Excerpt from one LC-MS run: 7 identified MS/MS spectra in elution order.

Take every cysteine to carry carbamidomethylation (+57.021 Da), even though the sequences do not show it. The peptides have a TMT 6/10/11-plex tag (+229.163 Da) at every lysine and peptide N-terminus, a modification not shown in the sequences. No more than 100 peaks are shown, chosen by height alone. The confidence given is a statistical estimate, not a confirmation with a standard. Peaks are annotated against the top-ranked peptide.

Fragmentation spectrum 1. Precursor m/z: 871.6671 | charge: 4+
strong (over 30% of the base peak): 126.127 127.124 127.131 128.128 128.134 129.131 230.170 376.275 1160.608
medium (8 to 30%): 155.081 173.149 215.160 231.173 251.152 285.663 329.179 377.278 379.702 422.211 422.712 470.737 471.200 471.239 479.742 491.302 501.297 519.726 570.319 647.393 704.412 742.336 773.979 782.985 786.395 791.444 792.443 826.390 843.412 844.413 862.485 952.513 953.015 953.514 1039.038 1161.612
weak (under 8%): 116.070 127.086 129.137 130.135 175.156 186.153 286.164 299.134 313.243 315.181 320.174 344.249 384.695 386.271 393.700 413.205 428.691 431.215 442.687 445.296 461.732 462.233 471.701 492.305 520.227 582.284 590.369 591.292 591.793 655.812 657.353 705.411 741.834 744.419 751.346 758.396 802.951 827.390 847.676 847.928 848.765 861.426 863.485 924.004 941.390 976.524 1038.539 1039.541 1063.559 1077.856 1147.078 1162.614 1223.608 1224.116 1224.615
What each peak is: 126.127 -> reporter ion, 127.086 -> internal GP-CO, 127.124 -> reporter ion, 127.131 -> reporter ion, 128.128 -> reporter ion, 128.134 -> reporter ion, 129.131 -> reporter ion, 129.137 -> reporter ion, 130.135 -> reporter ion, 155.081 -> internal GP, 230.170 -> tag ion, 231.173 -> tag ion 13C, 251.152 -> b2(2+), 285.663 -> b3-H3PO4(2+), 286.164 -> b3-H3PO4(2+) 13C, 299.134 -> internal PSN, 329.179 -> b4-H3PO4(2+), 376.275 -> y1, 377.278 -> y1 13C, 386.271 -> b1, 393.700 -> b5-H3PO4(2+), 422.211 -> b6-H3PO4(2+), 422.712 -> b6-H3PO4(2+) 13C, 442.687 -> b5(2+), 445.296 -> internal SK, 470.737 -> b7-H3PO4(2+), 471.200 -> b6(2+), 471.239 -> b7-H3PO4(2+) 13C, 471.701 -> b6(2+) 13C, 491.302 -> y2, 492.305 -> y2 13C, 501.297 -> b2, 519.726 -> b7(2+), 520.227 -> b7(2+) 13C, 570.319 -> b3-H3PO4, 590.369 -> y3, 591.292 -> b10-H3PO4(2+), 591.793 -> b10-H3PO4(2+) 13C, 647.393 -> y4, 655.812 -> b11-H3PO4(2+), 657.353 -> b4-H3PO4, 704.412 -> y5, 705.411 -> y5 13C, 741.834 -> b13-H3PO4(2+), 742.336 -> b13-H3PO4(2+) 13C, 786.395 -> b5-H3PO4, 791.444 -> y6, 792.443 -> y6 13C, 802.951 -> y12(2+), 843.412 -> b6-H3PO4, 844.413 -> b6-H3PO4 13C, 862.485 -> y7, 863.485 -> y7 13C, 924.004 -> y15(2+), 941.390 -> b6, 952.513 -> y16(2+), 953.015 -> y16(2+) 13C, 953.514 -> y16(2+) 13C2, 976.524 -> y8, 1038.539 -> y18(2+), 1039.038 -> y18(2+) 13C, 1039.541 -> y18(2+) 13C2, 1063.559 -> y9, 1160.608 -> y10, 1161.612 -> y10 13C, 1162.614 -> y10 13C2, 1223.608 -> y22(2+), 1224.116 -> y22(2+) 13C, 1224.615 -> y22(2+) 13C2
Putative peptide: RDS(ph)SEGPPGSEGDGGGQSKPSNASGGVDK (confidence 95%)

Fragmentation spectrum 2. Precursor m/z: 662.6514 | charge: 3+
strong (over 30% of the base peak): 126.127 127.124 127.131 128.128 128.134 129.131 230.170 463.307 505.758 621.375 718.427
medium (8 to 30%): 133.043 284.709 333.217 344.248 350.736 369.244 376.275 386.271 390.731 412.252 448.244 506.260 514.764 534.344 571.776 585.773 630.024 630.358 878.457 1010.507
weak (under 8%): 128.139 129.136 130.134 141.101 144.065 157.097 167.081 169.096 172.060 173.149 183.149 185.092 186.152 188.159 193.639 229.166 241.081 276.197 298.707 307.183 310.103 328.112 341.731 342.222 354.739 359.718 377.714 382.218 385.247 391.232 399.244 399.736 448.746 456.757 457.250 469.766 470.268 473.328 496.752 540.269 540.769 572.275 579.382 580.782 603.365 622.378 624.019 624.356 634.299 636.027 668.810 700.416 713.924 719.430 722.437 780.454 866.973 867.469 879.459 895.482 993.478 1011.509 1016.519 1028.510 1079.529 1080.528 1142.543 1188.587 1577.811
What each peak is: 126.127 -> reporter ion, 127.124 -> reporter ion, 127.131 -> reporter ion, 128.128 -> reporter ion, 128.134 -> reporter ion, 128.139 -> reporter ion, 129.131 -> reporter ion, 129.136 -> reporter ion, 130.134 -> reporter ion, 133.043 -> imm. C(cam), 157.097 -> internal PS-CO, 167.081 -> internal PS-H2O, 185.092 -> internal PS, 193.639 -> b1(2+), 230.170 -> tag ion, 298.707 -> b3(2+), 333.217 -> b4-H3PO4(2+), 359.718 -> y5(2+), 376.275 -> y1, 386.271 -> b1, 390.731 -> b5-H3PO4(2+), 391.232 -> b5-H3PO4(2+) 13C, 448.244 -> b6-H3PO4(2+), 448.746 -> b6-H3PO4(2+) 13C, 463.307 -> y2, 505.758 -> b7-H3PO4(2+), 506.260 -> b7-H3PO4(2+) 13C, 534.344 -> y3, 579.382 -> b3-NH3, 585.773 -> b8-H3PO4(2+), 603.365 -> y4-H2O, 621.375 -> y4, 622.378 -> y4 13C, 634.299 -> b9-H3PO4(2+), 700.416 -> y5-H2O, 718.427 -> y5, 719.430 -> y5 13C, 780.454 -> b5-H3PO4, 878.457 -> y6, 879.459 -> y6 13C, 895.482 -> b6-H3PO4, 993.478 -> y7, 1010.507 -> b7-H3PO4, 1011.509 -> b7-H3PO4 13C
Putative peptide: RPIS(ph)DDDCPSASK (confidence 99%)

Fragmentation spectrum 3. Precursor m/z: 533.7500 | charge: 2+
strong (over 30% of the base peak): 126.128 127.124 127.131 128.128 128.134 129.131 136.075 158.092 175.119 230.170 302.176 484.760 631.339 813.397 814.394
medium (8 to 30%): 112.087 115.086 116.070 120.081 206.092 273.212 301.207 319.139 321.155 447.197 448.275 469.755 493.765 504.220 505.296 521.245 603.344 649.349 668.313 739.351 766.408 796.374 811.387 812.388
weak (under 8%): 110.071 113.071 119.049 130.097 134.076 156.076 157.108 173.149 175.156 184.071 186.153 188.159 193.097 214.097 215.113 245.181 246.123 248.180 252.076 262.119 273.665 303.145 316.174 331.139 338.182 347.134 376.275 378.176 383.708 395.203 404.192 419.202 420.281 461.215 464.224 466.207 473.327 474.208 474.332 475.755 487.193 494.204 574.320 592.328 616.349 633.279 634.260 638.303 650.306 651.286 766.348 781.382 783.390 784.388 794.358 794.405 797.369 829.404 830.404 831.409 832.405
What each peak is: 112.087 -> imm. R-NH3, 120.081 -> imm. F, 126.128 -> reporter ion, 127.124 -> reporter ion, 127.131 -> reporter ion, 128.128 -> reporter ion, 128.134 -> reporter ion, 129.131 -> reporter ion, 136.075 -> imm. Y, 157.108 -> y1-H2O, 158.092 -> y1-NH3, 175.119 -> y1, 230.170 -> tag ion, 273.212 -> a1, 301.207 -> b1, 321.155 -> y2-NH3, 338.182 -> y2, 378.176 -> y3-NH3, 395.203 -> y3, 420.281 -> a2, 448.275 -> b2, 464.224 -> y4-H3PO4, 484.760 -> p-H3PO4(2+), 505.296 -> b3, 521.245 -> y5-H3PO4, 574.320 -> b4-H3PO4, 631.339 -> b5-H3PO4, 668.313 -> y6-H3PO4, 794.405 -> b6-H3PO4
Putative peptide: AFGS(ph)GYR (confidence 99%)

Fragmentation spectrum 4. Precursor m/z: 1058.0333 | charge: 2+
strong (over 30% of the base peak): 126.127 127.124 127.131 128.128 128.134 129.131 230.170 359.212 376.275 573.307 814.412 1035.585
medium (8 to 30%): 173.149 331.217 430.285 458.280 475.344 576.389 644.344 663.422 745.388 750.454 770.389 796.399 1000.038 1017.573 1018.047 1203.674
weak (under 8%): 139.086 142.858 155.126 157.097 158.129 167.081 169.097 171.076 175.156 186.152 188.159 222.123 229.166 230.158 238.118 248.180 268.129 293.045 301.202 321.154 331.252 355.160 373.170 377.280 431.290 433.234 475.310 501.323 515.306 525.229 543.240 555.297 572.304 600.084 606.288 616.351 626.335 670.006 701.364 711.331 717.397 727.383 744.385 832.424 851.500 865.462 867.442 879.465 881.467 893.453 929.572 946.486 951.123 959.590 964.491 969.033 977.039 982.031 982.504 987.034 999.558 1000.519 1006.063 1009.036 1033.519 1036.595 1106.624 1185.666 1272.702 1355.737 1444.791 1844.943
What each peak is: 126.127 -> reporter ion, 127.124 -> reporter ion, 127.131 -> reporter ion, 128.128 -> reporter ion, 128.134 -> reporter ion, 129.131 -> reporter ion, 169.097 -> internal PA, 230.170 -> tag ion, 331.217 -> a1, 359.212 -> b1, 373.170 -> internal PSTS, 376.275 -> y1, 377.280 -> y1 13C, 430.285 -> a2, 431.290 -> a2 13C, 458.280 -> b2, 475.344 -> y2, 555.297 -> b3-H2O, 573.307 -> b3, 576.389 -> y3, 616.351 -> a4, 626.335 -> b4-H2O, 644.344 -> b4, 663.422 -> y4, 717.397 -> a5, 727.383 -> b5-H2O, 745.388 -> b5, 750.454 -> y5, 814.412 -> b6-H3PO4, 851.500 -> y6, 982.504 -> b8-H3PO4, 1009.036 -> p-H3PO4(2+), 1017.573 -> y8-H2O, 1035.585 -> y8, 1036.595 -> y8 13C, 1106.624 -> y9, 1185.666 -> y10-H2O, 1203.674 -> y10, 1272.702 -> y11-H3PO4, 1444.791 -> y13-H3PO4
Putative peptide: EVDATS(ph)PAPSTSSTVK (confidence 98%)

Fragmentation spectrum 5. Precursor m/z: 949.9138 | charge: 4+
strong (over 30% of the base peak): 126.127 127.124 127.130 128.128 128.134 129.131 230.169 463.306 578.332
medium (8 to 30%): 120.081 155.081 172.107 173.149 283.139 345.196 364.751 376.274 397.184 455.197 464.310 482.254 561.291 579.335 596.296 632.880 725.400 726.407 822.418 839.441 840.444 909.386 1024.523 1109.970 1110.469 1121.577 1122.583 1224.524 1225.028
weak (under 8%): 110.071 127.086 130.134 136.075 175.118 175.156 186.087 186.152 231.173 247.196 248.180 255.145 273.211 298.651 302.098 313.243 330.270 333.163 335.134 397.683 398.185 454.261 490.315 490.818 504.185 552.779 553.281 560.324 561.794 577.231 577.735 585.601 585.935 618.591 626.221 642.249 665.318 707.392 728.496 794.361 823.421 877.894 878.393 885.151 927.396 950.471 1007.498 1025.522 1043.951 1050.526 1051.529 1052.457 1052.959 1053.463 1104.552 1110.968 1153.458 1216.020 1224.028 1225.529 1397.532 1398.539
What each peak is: 110.071 -> imm. H, 120.081 -> imm. F, 126.127 -> reporter ion, 127.086 -> internal PG-CO, 127.124 -> reporter ion, 127.130 -> reporter ion, 128.128 -> reporter ion, 128.134 -> reporter ion, 129.131 -> reporter ion, 130.134 -> reporter ion, 136.075 -> imm. Y, 155.081 -> internal PG, 186.087 -> internal GQ, 230.169 -> tag ion, 231.173 -> tag ion 13C, 283.139 -> internal PGQ, 298.651 -> b3(2+), 302.098 -> internal ADD, 333.163 -> b4-H3PO4(2+), 345.196 -> b1, 376.274 -> y1, 397.184 -> internal PGQN, 398.185 -> internal PGQN 13C, 454.261 -> a2, 455.197 -> b6-H3PO4(2+), 463.306 -> y2, 464.310 -> y2 13C, 482.254 -> b2, 504.185 -> b6(2+), 552.779 -> y8-NH3(2+), 553.281 -> y8-NH3(2+) 13C, 560.324 -> y3-H2O, 561.291 -> y8(2+), 561.794 -> y8(2+) 13C, 577.231 -> b8-H3PO4(2+), 577.735 -> b8-H3PO4(2+) 13C, 578.332 -> y3, 579.335 -> y3 13C, 596.296 -> b3, 626.221 -> b8(2+), 665.318 -> b4-H3PO4, 707.392 -> y4-H2O, 725.400 -> y4, 726.407 -> y4 13C, 794.361 -> b5-H3PO4, 822.418 -> y5-NH3, 823.421 -> y5-NH3 13C, 839.441 -> y5, 840.444 -> y5 13C, 877.894 -> b11-H3PO4(2+), 878.393 -> b11-H3PO4(2+) 13C, 909.386 -> b6-H3PO4, 1007.498 -> y7-NH3, 1024.523 -> y7, 1025.522 -> y7 13C, 1052.457 -> b14-H3PO4(2+), 1052.959 -> b14-H3PO4(2+) 13C, 1053.463 -> b14-H3PO4(2+) 13C2, 1104.552 -> y8-NH3, 1109.970 -> b15-H3PO4(2+), 1110.469 -> b15-H3PO4(2+) 13C, 1110.968 -> b15-H3PO4(2+) 13C2, 1121.577 -> y8, 1122.583 -> y8 13C, 1153.458 -> b8-H3PO4, 1224.028 -> b17-H3PO4(2+), 1397.532 -> b10-H3PO4, 1398.539 -> b10-H3PO4 13C
Putative peptide: DHNS(ph)EDEDEDKYADDIDMPGQNFDSK (confidence 99%)

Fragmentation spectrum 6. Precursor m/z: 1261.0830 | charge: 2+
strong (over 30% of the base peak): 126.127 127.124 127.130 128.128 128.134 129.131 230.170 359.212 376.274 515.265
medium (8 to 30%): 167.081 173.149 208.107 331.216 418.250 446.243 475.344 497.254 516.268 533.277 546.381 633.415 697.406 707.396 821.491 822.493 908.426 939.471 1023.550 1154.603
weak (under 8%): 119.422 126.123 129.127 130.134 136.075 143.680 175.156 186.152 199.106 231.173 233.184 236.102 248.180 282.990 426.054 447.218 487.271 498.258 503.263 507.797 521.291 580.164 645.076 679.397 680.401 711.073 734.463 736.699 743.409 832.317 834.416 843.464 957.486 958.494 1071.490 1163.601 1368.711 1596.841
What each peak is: 126.123 -> reporter ion, 126.127 -> reporter ion, 127.124 -> reporter ion, 127.130 -> reporter ion, 128.128 -> reporter ion, 128.134 -> reporter ion, 129.127 -> reporter ion, 129.131 -> reporter ion, 130.134 -> reporter ion, 136.075 -> imm. Y, 199.106 -> internal PT, 230.170 -> tag ion, 231.173 -> tag ion 13C, 331.216 -> a1, 359.212 -> b1, 376.274 -> y1, 418.250 -> a2, 446.243 -> b2, 475.344 -> y2, 515.265 -> b3-H2O, 516.268 -> b3-H2O 13C, 533.277 -> b3, 546.381 -> y3, 633.415 -> y4, 734.463 -> y5, 743.409 -> b5, 821.491 -> y6, 822.493 -> y6 13C, 1023.550 -> y8, 1368.711 -> y11
Putative peptide: ESSPLY(ph)S(ph)PTFSDSTSAVK (confidence 95%)

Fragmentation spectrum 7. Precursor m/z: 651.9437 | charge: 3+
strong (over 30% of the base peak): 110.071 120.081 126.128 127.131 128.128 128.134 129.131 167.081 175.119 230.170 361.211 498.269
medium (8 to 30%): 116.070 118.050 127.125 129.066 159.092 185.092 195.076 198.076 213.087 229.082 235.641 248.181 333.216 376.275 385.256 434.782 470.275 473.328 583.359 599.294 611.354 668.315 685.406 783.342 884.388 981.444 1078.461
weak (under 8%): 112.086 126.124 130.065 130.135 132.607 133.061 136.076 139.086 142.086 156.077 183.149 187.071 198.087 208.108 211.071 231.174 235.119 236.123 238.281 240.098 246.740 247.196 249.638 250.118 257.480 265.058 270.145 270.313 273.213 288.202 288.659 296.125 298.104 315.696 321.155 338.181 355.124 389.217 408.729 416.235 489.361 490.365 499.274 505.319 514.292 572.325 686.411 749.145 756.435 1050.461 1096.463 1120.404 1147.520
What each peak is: 110.071 -> imm. H, 112.086 -> imm. R-NH3, 120.081 -> imm. F, 126.124 -> reporter ion, 126.128 -> reporter ion, 127.125 -> reporter ion, 127.131 -> reporter ion, 128.128 -> reporter ion, 128.134 -> reporter ion, 129.131 -> reporter ion, 130.135 -> reporter ion, 136.076 -> imm. Y, 175.119 -> y1, 230.170 -> tag ion, 231.174 -> tag ion 13C, 249.638 -> b2(2+), 265.058 -> internal PS(ph), 321.155 -> y2-NH3, 333.216 -> a1, 338.181 -> y2, 361.211 -> b1, 389.217 -> b5-H3PO4(2+), 470.275 -> a2, 498.269 -> b2, 499.274 -> b2 13C, 583.359 -> a3, 599.294 -> y4, 611.354 -> b3, 668.315 -> y5-H3PO4, 783.342 -> y6-H3PO4, 884.388 -> y7-H3PO4, 981.444 -> y8-H3PO4
Putative peptide: MHLPS(ph)PTDS(ph)NFYR (confidence 99%)

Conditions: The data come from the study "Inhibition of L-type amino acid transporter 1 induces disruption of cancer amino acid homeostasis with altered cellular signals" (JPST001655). Biological source: Homo sapiens. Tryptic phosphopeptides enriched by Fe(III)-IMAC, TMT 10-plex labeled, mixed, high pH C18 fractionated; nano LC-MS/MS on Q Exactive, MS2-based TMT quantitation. Experimental condition: material: biliary tract cancer cells; strain: KKU-100; time: 15 min; extract: Fe(III)-IMAC phosphopeptide enrichment. Proteins were proteolysed with trypsin. Spectra from Q Exactive.